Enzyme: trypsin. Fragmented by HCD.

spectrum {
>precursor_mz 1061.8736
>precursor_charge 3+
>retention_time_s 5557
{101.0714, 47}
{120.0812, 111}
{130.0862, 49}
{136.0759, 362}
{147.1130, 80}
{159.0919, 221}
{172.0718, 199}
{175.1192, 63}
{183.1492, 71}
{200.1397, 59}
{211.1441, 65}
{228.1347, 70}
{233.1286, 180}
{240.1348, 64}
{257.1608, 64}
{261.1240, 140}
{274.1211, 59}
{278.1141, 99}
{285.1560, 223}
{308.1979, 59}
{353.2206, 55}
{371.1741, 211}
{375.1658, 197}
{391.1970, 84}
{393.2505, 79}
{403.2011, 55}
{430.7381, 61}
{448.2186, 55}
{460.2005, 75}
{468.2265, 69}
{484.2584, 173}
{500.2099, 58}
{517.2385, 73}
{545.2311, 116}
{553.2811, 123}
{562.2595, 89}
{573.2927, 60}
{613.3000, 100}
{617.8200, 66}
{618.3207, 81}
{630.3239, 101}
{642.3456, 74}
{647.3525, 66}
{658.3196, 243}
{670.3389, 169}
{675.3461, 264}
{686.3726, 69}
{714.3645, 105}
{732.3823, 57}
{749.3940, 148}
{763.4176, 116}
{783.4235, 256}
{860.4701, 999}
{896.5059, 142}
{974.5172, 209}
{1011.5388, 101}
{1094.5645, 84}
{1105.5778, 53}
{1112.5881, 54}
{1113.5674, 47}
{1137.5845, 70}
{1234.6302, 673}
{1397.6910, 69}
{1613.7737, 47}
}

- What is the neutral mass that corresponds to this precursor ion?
  (m/z − 1.00728) × 3 = 3182.599 Da.

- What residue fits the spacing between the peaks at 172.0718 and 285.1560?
  For a gap of 113.0842, the match is leucine or isoleucine (L/I), with residue mass 113.0841.

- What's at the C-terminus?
  K, that is, lysine.

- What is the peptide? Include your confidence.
  GNIYNIPIC[Carbamidomethyl]LWLLDTYPYNPPIC[Carbamidomethyl]FVK
Estimated confidence: 0.99
Next best: none close

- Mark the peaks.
  120.0812: Imm-F; 130.0862: y1-17; 136.0759: Imm-Y; 147.1130: y1; 159.0919: Imm-W; 172.0718: b2; 183.1492: internal IP-28; 200.1397: internal NI-28; 211.1441: internal IP; 228.1347: internal NI; 233.1286: internal YP-28; 257.1608: a3; 261.1240: internal YP; 274.1211: internal IC[Carbamidomethyl]; 278.1141: internal YN; 285.1560: b3; 308.1979: internal PPI; 371.1741: internal PIC[Carbamidomethyl]; 375.1658: internal PYN; 391.1970: internal NIY; 393.2505: y3; 430.7381: y7^2; 448.2186: b4; 460.2005: internal C[Carbamidomethyl]LW; 468.2265: internal PPIC[Carbamidomethyl]; 484.2584: internal IPIC[Carbamidomethyl]; 545.2311: b5-17; 553.2811: y4; 562.2595: b5; 617.8200: y10^2; 618.3207: y10^2 M+1; 647.3525: a6; 658.3196: b6-17; 670.3389: internal PIC[Carbamidomethyl]LW; 675.3461: b6; 714.3645: internal PPIC[Carbamidomethyl]FV; 763.4176: y6; 783.4235: internal PIC[Carbamidomethyl]LWL; 860.4701: y7; 974.5172: y8; 1137.5845: y9; 1234.6302: y10; 1397.6910: y11; 1613.7737: y13

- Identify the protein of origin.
  Tumor susceptibility gene 101 protein (Tsg101, Q61187, Mus musculus), residues 65 to 90.

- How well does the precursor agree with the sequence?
  Error in ppm: +0.5 (calculated m/z 1061.8731).